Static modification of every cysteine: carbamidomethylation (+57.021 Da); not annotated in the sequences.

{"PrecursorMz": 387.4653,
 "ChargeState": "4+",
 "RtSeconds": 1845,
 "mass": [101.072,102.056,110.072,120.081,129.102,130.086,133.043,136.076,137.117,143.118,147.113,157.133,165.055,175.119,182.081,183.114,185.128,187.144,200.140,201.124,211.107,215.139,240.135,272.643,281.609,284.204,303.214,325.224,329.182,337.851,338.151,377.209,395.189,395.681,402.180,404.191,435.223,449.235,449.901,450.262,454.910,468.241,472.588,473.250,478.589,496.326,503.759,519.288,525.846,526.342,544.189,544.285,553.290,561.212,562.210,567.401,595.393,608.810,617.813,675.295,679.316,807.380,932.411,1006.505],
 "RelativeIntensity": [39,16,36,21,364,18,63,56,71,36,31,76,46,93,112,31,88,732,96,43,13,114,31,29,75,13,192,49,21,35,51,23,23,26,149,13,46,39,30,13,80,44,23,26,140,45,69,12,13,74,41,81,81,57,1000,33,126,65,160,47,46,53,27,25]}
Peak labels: {"175.119": "y1", "303.214": "y2", "519.288": "y4", "679.316": "y5", "807.380": "y6", "404.191": "y6(2+)", "468.241": "y7(2+)", "1006.505": "y8", "503.759": "y8(2+)", "553.290": "y9(2+)", "617.813": "y10(2+)", "454.910": "y11(3+)", "478.589": "y12(3+)", "185.128": "b2", "377.209": "b10(3+)", "395.189": "y6-18(2+)", "395.681": "y6-17(2+)", "544.285": "y9-18(2+)", "608.810": "y10-18(2+)", "157.133": "a2", "329.182": "int. AKE", "101.072": "immonium Q", "102.056": "immonium E", "133.043": "immonium C(cam)"}
Assignment: LAKEVAKQCTDKR [99%]
PTMs: only the fixed ones
Molecular formula: C64H115N21O21S
Monoisotopic mass: 1545.8297 Da
From protein: Vinculin (VCL, P18206)
Location: 1032-1044
Organism: Homo sapiens
Order taken from the database: none

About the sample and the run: Species sampled: Homo sapiens. The sample: material: FFPE prostate tissue; extract: whole cell protein extract; method: super-SILAC spike-in, SAX fractionation, Q Exactive. Digest: trypsin. Note that fragmentation was by HCD.